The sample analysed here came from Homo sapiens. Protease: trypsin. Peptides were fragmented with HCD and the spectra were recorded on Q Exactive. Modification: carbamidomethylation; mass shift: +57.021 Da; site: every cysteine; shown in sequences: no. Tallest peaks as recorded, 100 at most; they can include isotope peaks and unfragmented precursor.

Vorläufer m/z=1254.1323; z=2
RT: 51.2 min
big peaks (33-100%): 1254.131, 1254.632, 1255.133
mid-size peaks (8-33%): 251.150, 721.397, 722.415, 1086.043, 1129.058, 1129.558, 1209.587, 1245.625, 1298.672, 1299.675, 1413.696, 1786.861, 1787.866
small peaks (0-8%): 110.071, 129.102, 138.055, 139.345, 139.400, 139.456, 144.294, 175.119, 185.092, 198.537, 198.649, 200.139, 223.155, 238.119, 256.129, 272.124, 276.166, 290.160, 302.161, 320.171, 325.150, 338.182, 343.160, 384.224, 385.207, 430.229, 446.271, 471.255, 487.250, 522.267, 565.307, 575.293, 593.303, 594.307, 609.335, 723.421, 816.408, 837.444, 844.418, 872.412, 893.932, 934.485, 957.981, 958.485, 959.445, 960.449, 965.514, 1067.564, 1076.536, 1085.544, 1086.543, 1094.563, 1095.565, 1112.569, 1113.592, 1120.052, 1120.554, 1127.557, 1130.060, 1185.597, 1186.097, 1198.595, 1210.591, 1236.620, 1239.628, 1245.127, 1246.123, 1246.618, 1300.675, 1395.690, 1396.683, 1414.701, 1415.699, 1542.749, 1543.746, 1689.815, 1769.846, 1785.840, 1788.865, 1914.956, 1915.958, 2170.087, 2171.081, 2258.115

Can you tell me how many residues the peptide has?
Residue count: 22.

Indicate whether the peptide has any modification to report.
Yes, this peptide carries deamidation on N11.

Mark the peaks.
y1 +R (175.119); y2 +T (276.166); y4 +GI (446.271); y5 +Y (609.335); y6 +I (722.415); y7 +D (837.444); y9 +YL (1113.592); y11 +GQ (1298.672); y12 +N[Deamidated] (1413.696); y13 +E (1542.749); y14 +F (1689.815); y15 +P (1786.861); y15++ (893.932); y16 +K (1914.956); y16++ (957.981); y19 +PSA (2170.087); y19++ (1085.544); y20++ +S (1129.058); y21++ +I (1185.597); b2 +HI (251.150); b3 +S (338.182); b5 +PS (522.267); b6 +A (593.303); b7 +K (721.397); b9 +PF (965.514); b10 +E (1094.563); b11 +N[Deamidated] (1209.587); b16 (1785.840); y12-H2O (1395.690); y15-NH3 (1769.846); y20-H2O++ (1120.052); y20-NH3++ (1120.554); b3-H2O (320.171); b6-H2O (575.293); a2 (223.155); a6 (565.307); prec-H2O++ (1245.127); prec++ (1254.131); internal-SP (185.092); internal-AK (200.139); internal-PSA-H2O (238.119); internal-PSA (256.129); internal-SPS (272.124); internal-SPSA (343.160); internal-PSAK (384.224); internal-ISPS (385.207); imm(H) (110.071); b6 isotope (594.307); y6 isotope (723.421); y16++ isotope (958.485); y19++ isotope (1086.043); y19++ 2nd isotope (1086.543); b10 isotope (1095.565); y20++ isotope (1129.558); y20++ 2nd isotope (1130.060); y21++ isotope (1186.097); b11 isotope (1210.591); prec-H2O++ isotope (1245.625); prec-H2O++ 2nd isotope (1246.123); prec-H2O++ 3rd isotope (1246.618); prec++ isotope (1254.632); prec++ 2nd isotope (1255.133); y11 isotope (1299.675); y11 2nd isotope (1300.675); y12-H2O isotope (1396.683); y12 isotope (1414.701); y12 2nd isotope (1415.699); y13 isotope (1543.746); y15 isotope (1787.866); y15 2nd isotope (1788.865); y16 isotope (1915.958); y19 isotope (2171.081)

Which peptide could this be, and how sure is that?
#1 HISPSAKPFEN[Deamidated]GQYLDIYGITR: 99%

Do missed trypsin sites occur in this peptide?
Count: 0.